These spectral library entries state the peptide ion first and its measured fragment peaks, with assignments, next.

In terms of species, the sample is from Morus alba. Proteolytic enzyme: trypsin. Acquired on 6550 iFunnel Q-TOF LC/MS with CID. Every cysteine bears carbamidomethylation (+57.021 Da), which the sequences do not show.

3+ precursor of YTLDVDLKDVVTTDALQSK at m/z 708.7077
61.010 78
72.080 358 imm V
84.078 94
86.095 364 imm L/I
105.053 78
129.102 125 y1-H2O+
136.074 223 imm Y
175.118 77
185.128 166
188.107 64
192.102 108
203.120 348
209.088 72
215.100 78
231.115 571
237.122 316 a2+
257.129 67
265.117 285 b2+
316.167 65
327.249 113
331.238 70
344.201 251
345.199 81
355.236 122
360.189 89 b3-H2O+
373.191 245 y7-NH3++
388.202 83
405.228 61
415.236 359
416.230 88
432.226 77 y8++
458.279 70
472.255 126
475.295 75 y4+
486.271 467
546.325 95 y5+
572.803 79 b10-H2O++
585.346 311
593.837 88
598.270 66
631.336 86 b11++
647.858 62
661.348 153 y6+
688.685 75
702.691 155 p-H2O+++
762.389 120 y7+
763.413 71
767.410 115
808.442 82
816.936 74
831.441 999
848.426 79
863.447 106 y8+
873.948 175 y16++
930.506 467 y17++
948.504 64 b8+
963.536 70
981.021 91 y18++
981.536 67
997.544 109
1001.544 258
1063.522 64 b9+
1072.582 171
1185.663 85
How sure: 99%